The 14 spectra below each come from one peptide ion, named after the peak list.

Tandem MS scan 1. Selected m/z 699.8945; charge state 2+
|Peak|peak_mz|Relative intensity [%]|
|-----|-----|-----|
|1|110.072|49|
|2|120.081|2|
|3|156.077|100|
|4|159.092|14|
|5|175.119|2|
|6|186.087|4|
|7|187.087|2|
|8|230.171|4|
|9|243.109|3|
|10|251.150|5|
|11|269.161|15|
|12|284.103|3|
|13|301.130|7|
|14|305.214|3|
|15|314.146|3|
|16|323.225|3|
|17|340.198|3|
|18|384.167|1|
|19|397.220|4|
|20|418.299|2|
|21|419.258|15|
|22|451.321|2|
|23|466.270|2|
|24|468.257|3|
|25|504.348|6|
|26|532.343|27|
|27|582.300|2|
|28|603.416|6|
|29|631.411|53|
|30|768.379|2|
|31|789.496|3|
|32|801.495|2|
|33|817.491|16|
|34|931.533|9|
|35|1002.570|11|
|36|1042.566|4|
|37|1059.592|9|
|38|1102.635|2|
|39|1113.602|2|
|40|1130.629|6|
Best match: (+304.21)-NLVWNAGALH 99%
Molecular formula: C58[13C]7H100N16[15N]2O16; Bond coverage: 9 of 9; Source protein: Collagen alpha-1(VI) chain (COL6A1, P12109)
Annotated peaks: y1 at 156.077 | y2 at 269.161 | y3 at 340.198 | y4 at 397.220 | y5 at 468.257 | y6 at 582.300 | y7 at 768.379 | b1 at 419.258 | b2 at 532.343 | b3 at 631.411 | b4 at 817.491 | b5 at 931.533 | b6 at 1002.570 | b7 at 1059.592 | b8 at 1130.629 | y2-H2O at 251.150 | b7-NH3 at 1042.566 | b8-NH3 at 1113.602 | a2 at 504.348 | a3 at 603.416 | a4 at 789.496 | a8 at 1102.635 | int. NA at 186.087 | int. NAG at 243.109 | int. WN at 301.130 | int. NAGA at 314.146 | imm H at 110.072 | imm W at 159.092 | intact tag at 305.214

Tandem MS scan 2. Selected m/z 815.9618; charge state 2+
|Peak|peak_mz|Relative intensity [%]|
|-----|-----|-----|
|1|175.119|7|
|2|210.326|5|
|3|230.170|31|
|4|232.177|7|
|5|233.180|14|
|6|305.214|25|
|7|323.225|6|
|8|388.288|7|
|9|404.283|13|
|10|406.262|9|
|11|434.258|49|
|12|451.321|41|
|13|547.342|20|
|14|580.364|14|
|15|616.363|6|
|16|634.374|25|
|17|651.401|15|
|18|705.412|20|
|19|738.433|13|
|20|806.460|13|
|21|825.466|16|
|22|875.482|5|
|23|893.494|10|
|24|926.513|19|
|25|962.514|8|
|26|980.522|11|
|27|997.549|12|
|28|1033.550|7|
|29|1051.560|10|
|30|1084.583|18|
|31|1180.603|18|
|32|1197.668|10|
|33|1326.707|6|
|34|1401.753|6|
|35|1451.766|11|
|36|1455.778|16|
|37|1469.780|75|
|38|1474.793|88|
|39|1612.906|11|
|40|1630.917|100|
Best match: (+304.21)-ELSATSSAQ(+0.98)K(+304.21) 99%
Molecular formula: C57[13C]14H121N13[15N]4O25; Bond coverage: 9 of 9; Source protein: Titin (TTN, Q8WZ42)
Annotated peaks: y1 at 451.321 | y2 at 580.364 | y3 at 651.401 | y4 at 738.433 | y5 at 825.466 | y6 at 926.513 | y7 at 997.549 | y8 at 1084.583 | y9 at 1197.668 | b1 at 434.258 | b2 at 547.342 | b3 at 634.374 | b4 at 705.412 | b5 at 806.460 | b6 at 893.494 | b7 at 980.522 | b8 at 1051.560 | b9 at 1180.603 | b3-H2O at 616.363 | b6-H2O at 875.482 | b7-H2O at 962.514 | b8-H2O at 1033.550 | a1 at 406.262 | p at 1630.917 | intact tag at 305.214

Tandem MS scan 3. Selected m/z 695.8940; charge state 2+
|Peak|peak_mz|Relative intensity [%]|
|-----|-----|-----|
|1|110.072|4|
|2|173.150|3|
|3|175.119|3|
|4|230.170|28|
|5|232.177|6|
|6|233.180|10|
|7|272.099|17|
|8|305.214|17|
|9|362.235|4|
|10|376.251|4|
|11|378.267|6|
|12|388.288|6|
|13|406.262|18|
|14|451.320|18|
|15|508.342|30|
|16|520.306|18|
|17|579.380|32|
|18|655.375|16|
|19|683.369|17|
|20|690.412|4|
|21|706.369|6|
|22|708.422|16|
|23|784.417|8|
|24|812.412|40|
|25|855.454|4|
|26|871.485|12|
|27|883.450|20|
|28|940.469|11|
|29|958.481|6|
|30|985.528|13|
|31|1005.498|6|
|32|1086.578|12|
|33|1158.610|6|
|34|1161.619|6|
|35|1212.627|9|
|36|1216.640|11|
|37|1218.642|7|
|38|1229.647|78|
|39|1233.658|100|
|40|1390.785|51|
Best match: (+304.21)-TNYEAGK(+304.21) 99%
Molecular formula: C49[13C]14H101N11[15N]4O19; Bond coverage: 6 of 6; Source protein: Glutathione S-transferase P (GSTP1, P09211)
Annotated peaks: y1 at 451.320 | y2 at 508.342 | y3 at 579.380 | y4 at 708.422 | y5 at 871.485 | y6 at 985.528 | b1 at 406.262 | b2 at 520.306 | b3 at 683.369 | b4 at 812.412 | b5 at 883.450 | b6 at 940.469 | y4-H2O at 690.412 | a1 at 378.267 | a3 at 655.375 | a4 at 784.417 | a5 at 855.454 | p at 1390.785 | intact tag at 305.214

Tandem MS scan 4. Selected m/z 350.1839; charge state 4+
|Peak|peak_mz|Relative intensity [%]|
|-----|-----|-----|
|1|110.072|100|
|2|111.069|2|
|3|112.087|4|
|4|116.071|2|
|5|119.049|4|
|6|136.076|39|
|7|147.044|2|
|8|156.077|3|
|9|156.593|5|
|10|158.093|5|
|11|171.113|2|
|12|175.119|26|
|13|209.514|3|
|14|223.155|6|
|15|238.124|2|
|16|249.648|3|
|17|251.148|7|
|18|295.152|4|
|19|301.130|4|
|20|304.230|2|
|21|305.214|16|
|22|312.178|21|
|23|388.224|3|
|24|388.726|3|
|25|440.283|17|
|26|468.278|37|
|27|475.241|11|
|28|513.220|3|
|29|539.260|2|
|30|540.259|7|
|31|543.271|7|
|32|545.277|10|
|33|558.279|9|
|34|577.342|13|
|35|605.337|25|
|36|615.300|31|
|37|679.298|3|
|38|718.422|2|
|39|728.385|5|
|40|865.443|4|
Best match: (+304.21)-YHLGM(+15.99)YHR with an M+1 precursor 99%
Molecular formula: C57[13C]7H94N16[15N]2O15S; Bond coverage: 7 of 7; Source protein: 2-oxoglutarate dehydrogenase complex component E1 (OGDH, Q02218)
Annotated peaks: y1 at 175.119 | y2 at 312.178 | y2^2 at 156.593 | y3 at 475.241 | y3^2 at 238.124 | y5 at 679.298 | b1 at 468.278 | b2 at 605.337 | b3 at 718.422 | b4^2 at 388.224 | b6^2 at 543.271 | y1-NH3 at 158.093 | y2-NH3 at 295.152 | y4-CH4SO at 558.279 | y5-CH4SO at 615.300 | y6-CH4SO at 728.385 | y7-CH4SO at 865.443 | a1 at 440.283 | a2 at 577.342 | int. LG at 171.113 | int. YH at 301.130 | imm H at 110.072 | imm R-NH3 at 112.087 | imm Y at 136.076 | intact tag at 305.214 | b4^2 isotope at 388.726

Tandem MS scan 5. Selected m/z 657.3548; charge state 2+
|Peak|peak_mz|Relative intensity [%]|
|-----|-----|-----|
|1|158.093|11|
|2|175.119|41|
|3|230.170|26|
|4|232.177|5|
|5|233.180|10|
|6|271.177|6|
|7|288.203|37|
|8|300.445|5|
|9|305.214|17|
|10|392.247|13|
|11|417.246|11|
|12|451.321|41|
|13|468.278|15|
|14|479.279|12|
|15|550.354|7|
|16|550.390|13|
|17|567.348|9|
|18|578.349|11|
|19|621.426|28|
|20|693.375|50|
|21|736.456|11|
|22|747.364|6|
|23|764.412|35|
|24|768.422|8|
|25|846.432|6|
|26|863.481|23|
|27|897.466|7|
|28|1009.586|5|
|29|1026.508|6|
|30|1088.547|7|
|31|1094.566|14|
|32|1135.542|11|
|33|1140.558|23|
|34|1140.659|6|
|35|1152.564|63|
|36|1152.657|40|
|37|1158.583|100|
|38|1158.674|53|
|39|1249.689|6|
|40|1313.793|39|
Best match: (+304.21)-YVSNEELR 99%
Molecular formula: C51[13C]7H93N13[15N]2O19; Bond coverage: 6 of 7; Source protein: Elongation factor 1-gamma (EEF1G, P26641)
Annotated peaks: y1 at 175.119 | y2 at 288.203 | y3 at 417.246 | y6 at 747.364 | y7 at 846.432 | b1 at 468.278 | b2 at 567.348 | b4 at 768.422 | b5 at 897.466 | b6 at 1026.508 | y1-NH3 at 158.093 | y2-NH3 at 271.177 | intact tag at 305.214

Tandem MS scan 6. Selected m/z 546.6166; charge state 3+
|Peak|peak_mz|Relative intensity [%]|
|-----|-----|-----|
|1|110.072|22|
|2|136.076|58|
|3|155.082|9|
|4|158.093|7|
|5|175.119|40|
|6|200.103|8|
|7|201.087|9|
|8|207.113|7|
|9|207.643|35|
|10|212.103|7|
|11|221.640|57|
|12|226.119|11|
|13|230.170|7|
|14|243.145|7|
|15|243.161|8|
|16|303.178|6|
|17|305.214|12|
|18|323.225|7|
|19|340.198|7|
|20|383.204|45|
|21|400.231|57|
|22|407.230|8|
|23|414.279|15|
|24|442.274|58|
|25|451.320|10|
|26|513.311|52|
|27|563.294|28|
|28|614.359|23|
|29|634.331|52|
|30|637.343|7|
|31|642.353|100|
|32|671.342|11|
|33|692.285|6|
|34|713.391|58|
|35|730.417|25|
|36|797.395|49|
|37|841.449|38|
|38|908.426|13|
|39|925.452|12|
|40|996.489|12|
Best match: (+304.21)-HAQ(+0.98)AQYAYPGAR 99%
Molecular formula: C67[13C]7H109N19[15N]2O21; Bond coverage: 10 of 11; Source protein: Nidogen-2 (NID2, Q14112)
Annotated peaks: y1 at 175.119 | y3 at 303.178 | y4 at 400.231 | y5 at 563.294 | y6 at 634.331 | y7 at 797.395 | y8 at 925.452 | y9 at 996.489 | b1 at 442.274 | b1^2 at 221.640 | b2 at 513.311 | b3 at 642.353 | b4 at 713.391 | b5 at 841.449 | y1-NH3 at 158.093 | y4-NH3 at 383.204 | y8-NH3 at 908.426 | a1 at 414.279 | a3 at 614.359 | int. PG at 155.082 | int. AQ at 200.103 | int. AQ(+0.98) at 201.087 | int. PGA at 226.119 | imm H at 110.072 | imm Y at 136.076 | intact tag at 305.214

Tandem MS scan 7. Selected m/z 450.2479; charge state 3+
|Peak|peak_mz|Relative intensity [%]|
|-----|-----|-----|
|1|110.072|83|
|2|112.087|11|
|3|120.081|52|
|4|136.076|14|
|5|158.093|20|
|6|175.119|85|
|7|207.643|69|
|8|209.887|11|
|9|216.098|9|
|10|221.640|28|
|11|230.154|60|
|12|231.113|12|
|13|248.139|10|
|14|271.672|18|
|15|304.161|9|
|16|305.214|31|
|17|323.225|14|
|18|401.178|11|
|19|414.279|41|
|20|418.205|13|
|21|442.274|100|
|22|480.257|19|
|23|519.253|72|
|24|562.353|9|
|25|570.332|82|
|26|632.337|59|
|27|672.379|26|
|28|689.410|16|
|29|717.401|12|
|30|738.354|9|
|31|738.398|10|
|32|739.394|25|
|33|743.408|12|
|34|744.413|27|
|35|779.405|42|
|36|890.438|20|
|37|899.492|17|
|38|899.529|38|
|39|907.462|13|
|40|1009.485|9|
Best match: (+304.21)-HQFITNER 99%
Molecular formula: C53[13C]7H94N16[15N]2O17; Bond coverage: 7 of 7; Source protein: Sorbin and SH3 domain-containing protein 1 (SORBS1, Q9BX66)
Annotated peaks: y1 at 175.119 | y2 at 304.161 | y3 at 418.205 | y4 at 519.253 | y5 at 632.337 | y6 at 779.405 | y7 at 907.462 | b1 at 442.274 | b1^2 at 221.640 | b2 at 570.332 | b3 at 717.401 | y1-NH3 at 158.093 | y3-NH3 at 401.178 | y7-NH3 at 890.438 | a1 at 414.279 | a3 at 689.410 | int. TN at 216.098 | imm H at 110.072 | imm R-NH3 at 112.087 | imm F at 120.081 | intact tag at 305.214

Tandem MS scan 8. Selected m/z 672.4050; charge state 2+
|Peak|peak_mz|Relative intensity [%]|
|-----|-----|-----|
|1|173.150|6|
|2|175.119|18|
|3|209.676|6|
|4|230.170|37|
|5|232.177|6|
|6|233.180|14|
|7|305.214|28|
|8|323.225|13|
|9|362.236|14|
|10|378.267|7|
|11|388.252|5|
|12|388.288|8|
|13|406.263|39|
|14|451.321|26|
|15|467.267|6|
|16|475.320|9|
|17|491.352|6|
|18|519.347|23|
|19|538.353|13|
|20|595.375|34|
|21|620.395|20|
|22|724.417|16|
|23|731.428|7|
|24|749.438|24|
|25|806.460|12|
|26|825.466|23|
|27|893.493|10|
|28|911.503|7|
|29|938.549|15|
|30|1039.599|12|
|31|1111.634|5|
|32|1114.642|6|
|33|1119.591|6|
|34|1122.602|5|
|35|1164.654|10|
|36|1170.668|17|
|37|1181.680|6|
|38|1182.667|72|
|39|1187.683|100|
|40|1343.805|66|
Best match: (+304.21)-TLTEGSK(+304.21) 99%
Molecular formula: C46[13C]14H104N10[15N]4O19; Bond coverage: 6 of 6; Source protein: Enoyl-CoA hydratase, mitochondrial (ECHS1, P30084)
Annotated peaks: y1 at 451.321 | y2 at 538.353 | y3 at 595.375 | y4 at 724.417 | y5 at 825.466 | y6 at 938.549 | b1 at 406.263 | b2 at 519.347 | b3 at 620.395 | b4 at 749.438 | b5 at 806.460 | b6 at 893.493 | b4-H2O at 731.428 | a1 at 378.267 | a2 at 491.352 | p at 1343.805 | intact tag at 305.214

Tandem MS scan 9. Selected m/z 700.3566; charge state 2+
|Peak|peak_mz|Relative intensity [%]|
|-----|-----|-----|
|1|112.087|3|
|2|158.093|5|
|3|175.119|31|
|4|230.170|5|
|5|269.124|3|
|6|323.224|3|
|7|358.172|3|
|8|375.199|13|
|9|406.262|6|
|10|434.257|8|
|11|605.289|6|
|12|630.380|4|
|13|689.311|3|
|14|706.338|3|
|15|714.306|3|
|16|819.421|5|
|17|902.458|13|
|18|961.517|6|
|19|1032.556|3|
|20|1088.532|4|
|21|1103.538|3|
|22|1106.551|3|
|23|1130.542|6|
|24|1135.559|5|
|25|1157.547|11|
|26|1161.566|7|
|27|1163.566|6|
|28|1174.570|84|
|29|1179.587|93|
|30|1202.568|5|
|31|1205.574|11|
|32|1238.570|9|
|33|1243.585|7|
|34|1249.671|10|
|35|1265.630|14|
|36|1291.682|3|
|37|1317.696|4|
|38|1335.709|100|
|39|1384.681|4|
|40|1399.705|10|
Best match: (+304.21)-EM(+15.99)LTTQ(+0.98)AER 98%
Molecular formula: C51[13C]7H99N13[15N]2O22S; Bond coverage: 6 of 8; Source protein: Myosin regulatory light chain 2, ventricular/cardiac muscle isoform (MYL2, P10916)
Annotated peaks: y1 at 175.119 | y3 at 375.199 | y5 at 605.289 | y6 at 706.338 | y7 at 819.421 | b1 at 434.257 | y1-NH3 at 158.093 | y3-NH3 at 358.172 | y6-NH3 at 689.311 | y8-CH4SO at 902.458 | b3-CH4SO at 630.380 | b6-CH4SO at 961.517 | b7-CH4SO at 1032.556 | a1 at 406.262 | p at 1399.705 | imm R-NH3 at 112.087

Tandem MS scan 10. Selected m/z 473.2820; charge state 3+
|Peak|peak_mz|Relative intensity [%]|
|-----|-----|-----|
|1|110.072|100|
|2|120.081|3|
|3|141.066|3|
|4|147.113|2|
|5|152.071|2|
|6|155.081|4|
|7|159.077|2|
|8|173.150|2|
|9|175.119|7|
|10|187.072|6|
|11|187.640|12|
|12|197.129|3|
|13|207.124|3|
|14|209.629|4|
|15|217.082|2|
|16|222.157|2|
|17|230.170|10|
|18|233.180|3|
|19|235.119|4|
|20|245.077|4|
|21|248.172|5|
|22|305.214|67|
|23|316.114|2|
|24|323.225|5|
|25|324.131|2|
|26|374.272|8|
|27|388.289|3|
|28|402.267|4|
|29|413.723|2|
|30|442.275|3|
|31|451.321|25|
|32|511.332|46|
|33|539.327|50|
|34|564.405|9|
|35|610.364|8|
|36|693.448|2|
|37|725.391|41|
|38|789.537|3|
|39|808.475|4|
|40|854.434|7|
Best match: (+304.21)-PHADELK(+304.21) 99%
Molecular formula: C51[13C]14H106N12[15N]4O18; Bond coverage: 6 of 6; Source protein: Apolipoprotein A-IV (APOA4, P06727)
Annotated peaks: y1 at 451.321 | y2 at 564.405 | y3 at 693.448 | y4 at 808.475 | b1 at 402.267 | b2 at 539.327 | b3 at 610.364 | b4 at 725.391 | b5 at 854.434 | a1 at 374.272 | a2 at 511.332 | int. AD-CO at 159.077 | int. AD at 187.072 | int. DE-CO at 217.082 | int. DE at 245.077 | int. ADE at 316.114 | int. HAD at 324.131 | imm H at 110.072 | intact tag at 305.214

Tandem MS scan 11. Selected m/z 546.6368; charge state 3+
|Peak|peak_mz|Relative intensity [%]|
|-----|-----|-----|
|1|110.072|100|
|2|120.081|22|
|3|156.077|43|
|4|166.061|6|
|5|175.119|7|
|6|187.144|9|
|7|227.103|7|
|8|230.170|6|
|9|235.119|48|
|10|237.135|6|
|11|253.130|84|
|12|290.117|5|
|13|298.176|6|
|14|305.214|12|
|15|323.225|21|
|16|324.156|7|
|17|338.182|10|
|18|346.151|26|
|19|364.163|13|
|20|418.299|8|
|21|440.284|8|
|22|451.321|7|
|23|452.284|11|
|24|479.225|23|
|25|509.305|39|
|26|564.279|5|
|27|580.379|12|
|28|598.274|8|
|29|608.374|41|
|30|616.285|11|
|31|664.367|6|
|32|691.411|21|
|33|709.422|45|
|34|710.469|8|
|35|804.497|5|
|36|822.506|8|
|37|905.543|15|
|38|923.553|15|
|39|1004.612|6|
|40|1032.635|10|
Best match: (+304.21)-FGVTITVHPEPH 99%
Molecular formula: C70[13C]7H117N17[15N]2O20; Bond coverage: 10 of 11; Source protein: Titin (TTN, Q8WZ42)
Annotated peaks: y1 at 156.077 | y2 at 253.130 | y4 at 479.225 | y5 at 616.285 | b1 at 452.284 | b2 at 509.305 | b3 at 608.374 | b4 at 709.422 | b5 at 822.506 | b6 at 923.553 | y2-H2O at 235.119 | y3-H2O at 364.163 | y5-H2O at 598.274 | b4-H2O at 691.411 | b5-H2O at 804.497 | b6-H2O at 905.543 | b7-H2O at 1004.612 | a3 at 580.379 | int. PE at 227.103 | int. VH at 237.135 | int. PEP at 324.156 | int. TVH at 338.182 | imm H at 110.072 | imm F at 120.081 | intact tag at 305.214

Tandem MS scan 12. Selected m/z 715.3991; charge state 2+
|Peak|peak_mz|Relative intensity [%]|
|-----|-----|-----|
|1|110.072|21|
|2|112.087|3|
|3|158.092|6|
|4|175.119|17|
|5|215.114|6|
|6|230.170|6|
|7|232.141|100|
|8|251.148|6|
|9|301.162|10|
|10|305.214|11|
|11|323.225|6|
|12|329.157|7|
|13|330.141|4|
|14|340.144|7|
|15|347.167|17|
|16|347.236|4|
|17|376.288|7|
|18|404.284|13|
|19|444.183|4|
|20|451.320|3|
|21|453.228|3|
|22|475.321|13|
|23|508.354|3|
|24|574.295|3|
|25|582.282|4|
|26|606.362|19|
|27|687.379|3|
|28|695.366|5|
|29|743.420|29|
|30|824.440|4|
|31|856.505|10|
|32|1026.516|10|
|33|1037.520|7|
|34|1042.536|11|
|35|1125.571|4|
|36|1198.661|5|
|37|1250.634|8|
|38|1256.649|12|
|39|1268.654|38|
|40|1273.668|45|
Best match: (+304.21)-VAMHILNN(+0.98)GR 99%
Molecular formula: C55[13C]7H105N17[15N]2O17S; Bond coverage: 8 of 9; Source protein: Very long-chain specific acyl-CoA dehydrogenase, mitochondrial (ACADVL, P49748)
Annotated peaks: y1 at 175.119 | y2 at 232.141 | y3 at 347.167 | y5 at 574.295 | y6 at 687.379 | y7 at 824.440 | y9 at 1026.516 | b1 at 404.284 | b2 at 475.321 | b3 at 606.362 | b4 at 743.420 | b5 at 856.505 | b8 at 1198.661 | y1-NH3 at 158.092 | y2-NH3 at 215.114 | y3-H2O at 329.157 | y3-NH3 at 330.141 | y4-NH3 at 444.183 | a1 at 376.288 | int. AMH at 340.144 | int. AMHI at 453.228 | imm H at 110.072 | imm R-NH3 at 112.087 | intact tag at 305.214

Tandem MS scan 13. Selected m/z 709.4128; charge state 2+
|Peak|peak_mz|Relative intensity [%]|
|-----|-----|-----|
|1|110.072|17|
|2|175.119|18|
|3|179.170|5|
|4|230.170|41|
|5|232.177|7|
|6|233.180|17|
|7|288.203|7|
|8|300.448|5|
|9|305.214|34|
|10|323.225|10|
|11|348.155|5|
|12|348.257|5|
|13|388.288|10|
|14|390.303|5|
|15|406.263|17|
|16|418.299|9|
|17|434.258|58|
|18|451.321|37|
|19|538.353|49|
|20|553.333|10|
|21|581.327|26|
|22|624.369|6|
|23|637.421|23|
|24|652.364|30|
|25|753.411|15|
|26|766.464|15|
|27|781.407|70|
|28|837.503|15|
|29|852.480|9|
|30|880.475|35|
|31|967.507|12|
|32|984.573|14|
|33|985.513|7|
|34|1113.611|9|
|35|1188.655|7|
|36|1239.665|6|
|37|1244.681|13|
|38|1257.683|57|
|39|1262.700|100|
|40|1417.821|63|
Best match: (+304.21)-EFAEVSK(+304.21) 99%
Molecular formula: C52[13C]14H106N10[15N]4O19; Bond coverage: 6 of 6; Source protein: Albumin (ALB, P02768)
Annotated peaks: y1 at 451.321 | y2 at 538.353 | y3 at 637.421 | y4 at 766.464 | y5 at 837.503 | y6 at 984.573 | b1 at 434.258 | b2 at 581.327 | b3 at 652.364 | b4 at 781.407 | b5 at 880.475 | b6 at 967.507 | a1 at 406.263 | a2 at 553.333 | a3 at 624.369 | a4 at 753.411 | a5 at 852.480 | p at 1417.821 | int. FAE at 348.155 | intact tag at 305.214

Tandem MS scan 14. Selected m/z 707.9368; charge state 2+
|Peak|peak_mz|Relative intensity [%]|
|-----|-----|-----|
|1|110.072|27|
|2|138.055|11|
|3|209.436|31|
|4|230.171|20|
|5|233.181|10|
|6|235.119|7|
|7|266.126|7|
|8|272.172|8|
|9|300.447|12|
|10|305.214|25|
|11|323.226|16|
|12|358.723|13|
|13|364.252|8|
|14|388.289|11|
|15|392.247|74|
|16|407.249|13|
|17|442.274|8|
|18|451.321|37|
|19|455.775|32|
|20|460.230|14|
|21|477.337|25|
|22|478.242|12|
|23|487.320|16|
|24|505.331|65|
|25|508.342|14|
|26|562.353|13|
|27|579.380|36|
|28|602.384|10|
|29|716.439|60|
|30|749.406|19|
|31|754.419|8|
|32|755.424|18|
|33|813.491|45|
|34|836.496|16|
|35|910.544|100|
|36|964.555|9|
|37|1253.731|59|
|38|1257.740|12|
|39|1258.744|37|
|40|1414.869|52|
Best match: (+304.21)-SLPPHQK(+304.21) 99%
Molecular formula: C52[13C]14H109N13[15N]4O16; Bond coverage: 6 of 6; Source protein: Dihydrolipoyllysine-residue acetyltransferase component of pyruvate dehydrogenase complex, mitochondrial (DLAT, P10515)
Annotated peaks: y1 at 451.321 | y2 at 579.380 | y3 at 716.439 | y4 at 813.491 | y4^2 at 407.249 | y5 at 910.544 | y5^2 at 455.775 | b1 at 392.247 | b2 at 505.331 | b3 at 602.384 | b5 at 836.496 | b6 at 964.555 | y2-NH3 at 562.353 | b2-H2O at 487.320 | a1 at 364.252 | a2 at 477.337 | p at 1414.869 | int. PH at 235.119 | int. HQ at 266.126 | int. PPHQ at 460.230 | imm H at 110.072 | intact tag at 305.214

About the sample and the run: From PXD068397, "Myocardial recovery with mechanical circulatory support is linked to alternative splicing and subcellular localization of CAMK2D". The origin of the sample is Homo sapiens. The peptides come from proteins digested with trypsin. Data acquired on Q Exactive HF-X. Fragment m/z values are singly charged equivalents where a charge could be assigned, and as recorded otherwise.